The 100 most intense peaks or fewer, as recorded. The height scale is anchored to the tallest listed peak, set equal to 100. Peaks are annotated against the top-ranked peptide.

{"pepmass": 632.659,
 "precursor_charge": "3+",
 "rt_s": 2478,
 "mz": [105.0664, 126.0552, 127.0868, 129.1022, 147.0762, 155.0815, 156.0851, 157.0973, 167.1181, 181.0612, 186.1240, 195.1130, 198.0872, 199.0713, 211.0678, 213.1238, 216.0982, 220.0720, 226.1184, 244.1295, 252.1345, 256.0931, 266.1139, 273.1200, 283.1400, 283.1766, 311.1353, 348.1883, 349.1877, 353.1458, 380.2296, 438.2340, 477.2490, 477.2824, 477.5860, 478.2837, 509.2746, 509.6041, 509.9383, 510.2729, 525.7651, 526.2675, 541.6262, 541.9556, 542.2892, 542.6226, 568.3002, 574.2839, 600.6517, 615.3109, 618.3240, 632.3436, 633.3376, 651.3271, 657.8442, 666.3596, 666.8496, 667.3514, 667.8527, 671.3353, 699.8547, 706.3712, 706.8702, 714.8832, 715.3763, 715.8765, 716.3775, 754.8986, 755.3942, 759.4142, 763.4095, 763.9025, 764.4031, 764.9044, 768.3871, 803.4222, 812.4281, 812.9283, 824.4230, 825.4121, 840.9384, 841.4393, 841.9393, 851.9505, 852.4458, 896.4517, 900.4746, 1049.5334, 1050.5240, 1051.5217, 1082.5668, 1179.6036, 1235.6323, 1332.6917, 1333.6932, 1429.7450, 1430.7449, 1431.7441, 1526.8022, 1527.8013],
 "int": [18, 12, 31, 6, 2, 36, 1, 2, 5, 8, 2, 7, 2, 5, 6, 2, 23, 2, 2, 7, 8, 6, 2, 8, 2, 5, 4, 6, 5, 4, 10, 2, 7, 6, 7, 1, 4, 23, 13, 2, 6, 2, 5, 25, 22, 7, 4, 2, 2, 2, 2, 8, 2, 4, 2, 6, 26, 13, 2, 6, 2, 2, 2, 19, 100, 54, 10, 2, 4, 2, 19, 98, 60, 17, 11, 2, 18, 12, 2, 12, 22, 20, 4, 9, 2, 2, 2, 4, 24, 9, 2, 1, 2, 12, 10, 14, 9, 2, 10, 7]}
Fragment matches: y4 at 348.19, y6 at 574.28, y7 at 671.34, y8 at 768.39, y9 at 825.41, y11 at 1050.52, y11++ at 525.77, y13 at 1235.63, y13++ at 618.32, y14 at 1332.69, y14++ at 666.85, y15 at 1429.75, y15++ at 715.38, y16 at 1526.80, y16++ at 763.90, y17++ at 812.43, y17+++ at 541.96, y18++ at 840.94, b2 at 216.10, b3 at 273.12, y1-H2O at 129.10, y14-H2O++ at 657.84, y15-H2O++ at 706.37, y16-H2O++ at 754.90, y16-NH3++ at 755.39, y17-H2O++ at 803.42, y19-NH3++ at 896.45, b2-H2O at 198.09, b2-NH3 at 199.07, b3-NH3 at 256.09, b4-NH3 at 353.15, internal GP-CO at 127.09, internal GP at 155.08, internal PP-CO at 167.12, internal GK at 186.12, internal PP at 195.11, internal PQ at 226.12, internal GPP at 252.13, internal QGP at 283.14, internal PGK at 283.18, internal GPPP at 349.19, internal PPGK at 380.23, internal PQGPP at 477.25, internal PPPGK at 477.28, internal GP isotope at 156.09, internal PPPGK isotope at 478.28, y11++ isotope at 526.27, y17+++ isotope at 542.29, y17+++ 2nd isotope at 542.62, y14++ isotope at 667.35, y14++ 2nd isotope at 667.85, y15-H2O++ isotope at 706.87, y15++ isotope at 715.88, y15++ 2nd isotope at 716.38, y16++ isotope at 764.40, y16++ 2nd isotope at 764.90, y17++ isotope at 812.93, y18++ isotope at 841.44, y18++ 2nd isotope at 841.94, y11 isotope at 1051.52, y14 isotope at 1333.69, y15 isotope at 1430.74, y15 2nd isotope at 1431.74, y16 isotope at 1527.80
Top candidate: SQGPPPPGKPQGPPPQ[Deamidated]GGSK
Confidence: 99%
Also possible: none in contention
Formula: C83H130N24O27 | Calculated mass: 1894.9537 Da | Observed mass: 1894.955 Da | Order not shown by the fragments: S1-Q2, G8-K9, P10-Q11, P15-Q16, G17-K20

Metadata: The sample material stems from Homo sapiens. Experimental condition: material: stimulated saliva; extract: LysC and trypsin digest; method: nano-LC C18 reversed phase, Q Exactive HF, top12 DDA HCD. Fragmentation was carried out by HCD.